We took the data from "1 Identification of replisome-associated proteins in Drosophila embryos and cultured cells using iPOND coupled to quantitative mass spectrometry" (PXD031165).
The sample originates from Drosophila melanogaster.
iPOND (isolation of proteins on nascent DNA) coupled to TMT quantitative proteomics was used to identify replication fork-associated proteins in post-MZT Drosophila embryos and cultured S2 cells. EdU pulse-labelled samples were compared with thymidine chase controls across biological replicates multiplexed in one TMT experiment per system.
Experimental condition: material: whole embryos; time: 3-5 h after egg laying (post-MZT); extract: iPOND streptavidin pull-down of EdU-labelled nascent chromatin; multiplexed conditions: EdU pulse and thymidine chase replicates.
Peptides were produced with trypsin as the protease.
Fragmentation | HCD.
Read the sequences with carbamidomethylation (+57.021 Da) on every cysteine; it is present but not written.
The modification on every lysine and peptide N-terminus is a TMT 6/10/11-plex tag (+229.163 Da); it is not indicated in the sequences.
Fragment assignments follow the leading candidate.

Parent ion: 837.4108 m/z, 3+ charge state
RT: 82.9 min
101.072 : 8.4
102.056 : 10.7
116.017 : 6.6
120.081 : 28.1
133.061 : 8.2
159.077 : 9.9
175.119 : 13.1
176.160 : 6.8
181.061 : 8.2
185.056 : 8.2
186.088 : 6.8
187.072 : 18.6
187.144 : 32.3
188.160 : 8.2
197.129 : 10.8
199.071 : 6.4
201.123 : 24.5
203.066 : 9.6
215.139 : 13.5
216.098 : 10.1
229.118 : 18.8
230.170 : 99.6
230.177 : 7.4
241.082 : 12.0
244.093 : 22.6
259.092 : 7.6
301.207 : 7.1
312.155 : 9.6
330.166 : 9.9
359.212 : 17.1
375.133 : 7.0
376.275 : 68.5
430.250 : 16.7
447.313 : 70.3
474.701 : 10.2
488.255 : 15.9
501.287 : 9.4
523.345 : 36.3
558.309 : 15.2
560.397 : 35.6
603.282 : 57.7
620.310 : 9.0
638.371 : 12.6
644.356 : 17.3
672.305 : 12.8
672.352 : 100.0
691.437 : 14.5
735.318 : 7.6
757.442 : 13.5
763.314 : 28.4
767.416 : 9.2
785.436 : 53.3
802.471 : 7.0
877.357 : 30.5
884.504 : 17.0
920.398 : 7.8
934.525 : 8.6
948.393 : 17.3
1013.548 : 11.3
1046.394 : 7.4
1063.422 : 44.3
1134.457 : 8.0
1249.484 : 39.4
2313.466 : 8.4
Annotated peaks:
y1 376.275
y2 447.313
y3 560.397
y4 691.437
y6 934.525
b1 359.212
b2 488.255
b3 603.282
b4 763.314
b5 877.357
b6 948.393
b7 1063.422
b8 1134.457
b9 1249.484
y5-17 802.471
b7-17 1046.394
a4 735.318
a6 920.398
internal DLT-18 312.155
internal DLT 330.166
internal DQM 375.133
imm. Q 101.072
imm. E 102.056
intact tag 230.170
First choice: EEDCNADADLTIDQMLAK
Assignment confidence: very high, 99%
Mods: only the fixed ones
Chemical formula: C98[13C]8H174N24[15N]2O39S2
Calculated mass: 2509.2082 Da
Precursor error: +0.9 ppm
Intensity explained: 49%
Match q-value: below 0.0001
Neutral mass: 2509.211 Da